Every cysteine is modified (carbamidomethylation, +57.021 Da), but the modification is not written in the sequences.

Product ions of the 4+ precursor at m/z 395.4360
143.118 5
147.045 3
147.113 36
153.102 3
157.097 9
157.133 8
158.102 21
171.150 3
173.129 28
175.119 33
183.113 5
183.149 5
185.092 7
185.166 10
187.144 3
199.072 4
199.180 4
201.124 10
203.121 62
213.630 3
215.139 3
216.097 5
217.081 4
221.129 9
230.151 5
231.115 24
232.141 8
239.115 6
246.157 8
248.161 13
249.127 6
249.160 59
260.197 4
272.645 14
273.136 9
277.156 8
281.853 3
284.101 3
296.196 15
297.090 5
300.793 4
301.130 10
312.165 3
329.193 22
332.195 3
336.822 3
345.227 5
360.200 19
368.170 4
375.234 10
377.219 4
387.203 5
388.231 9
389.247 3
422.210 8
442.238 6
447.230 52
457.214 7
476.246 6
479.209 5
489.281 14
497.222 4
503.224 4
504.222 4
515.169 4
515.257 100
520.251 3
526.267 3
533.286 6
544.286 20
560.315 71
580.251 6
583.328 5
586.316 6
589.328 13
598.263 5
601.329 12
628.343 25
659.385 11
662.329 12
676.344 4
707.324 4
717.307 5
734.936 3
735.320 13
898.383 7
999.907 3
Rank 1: (pyro)-QFHTTHYHPSNAR - very strong, 99%
Formula: C70H95N23O20
Theoretical neutral mass: 1577.7124 Da
Explained intensity: 22%
Backbone bonds with an ion: 9 of 12
Protein: Presequence protease, mitochondrial (Pitrm1, A0A0G2K6D5)
Location: 251-263
Precursor neutral mass: 1577.715 Da
Peak assignments:
ion	m/z
y1	175.12
a2	231.12
y2	246.16
y5 2+	272.65
y3	360.20
b6 2+	368.17
y4	447.23
b4-H2O	479.21
b4	497.22
internal TTHY	503.22
y5-H2O	526.27
y5	544.29
b5-H2O	580.25
b5	598.26
a6	707.32
b6-H2O	717.31
b6	735.32
b7	898.38

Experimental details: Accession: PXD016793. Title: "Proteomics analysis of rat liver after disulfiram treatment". Sample organism: Rattus norvegicus. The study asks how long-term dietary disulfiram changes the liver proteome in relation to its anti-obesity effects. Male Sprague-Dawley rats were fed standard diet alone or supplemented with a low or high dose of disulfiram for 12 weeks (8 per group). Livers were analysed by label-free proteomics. The sample: strain: Sprague-Dawley; material: liver; treatment: disulfiram; dose: 100 mg/kg body weight; medium: standard diet; time: 12 weeks. Enzyme: trypsin. These are HCD spectra acquired on Q Exactive.